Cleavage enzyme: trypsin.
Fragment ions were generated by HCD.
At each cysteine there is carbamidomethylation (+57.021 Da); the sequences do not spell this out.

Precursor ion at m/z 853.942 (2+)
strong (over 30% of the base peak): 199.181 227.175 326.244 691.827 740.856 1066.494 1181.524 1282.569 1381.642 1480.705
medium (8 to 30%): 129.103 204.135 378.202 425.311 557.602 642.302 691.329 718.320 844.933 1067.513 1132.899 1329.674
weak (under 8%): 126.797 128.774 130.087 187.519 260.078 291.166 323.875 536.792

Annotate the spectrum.
204.135 [y(2) +GK], 291.166 [y(3) +S], 378.202 [y(4) +S], 1066.494 [y(10)], 1181.524 [y(11) +D], 1282.569 [y(12) +T], 1381.642 [y(13) +V], 691.329 [y(13) 2+], 1480.705 [y(14) +V], 740.856 [y(14) 2+], 227.175 [b(2) +LI], 326.244 [b(3) +V], 425.311 [b(4) +V], 1329.674 [b(12)], 129.103 [y(1)-H2O], 130.087 [y(1)-NH3], 199.181 [a(2)], 844.933 [precursor-H2O 2+]

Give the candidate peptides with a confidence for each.
LIVVTDSCGRVESSGK [firm, 99%]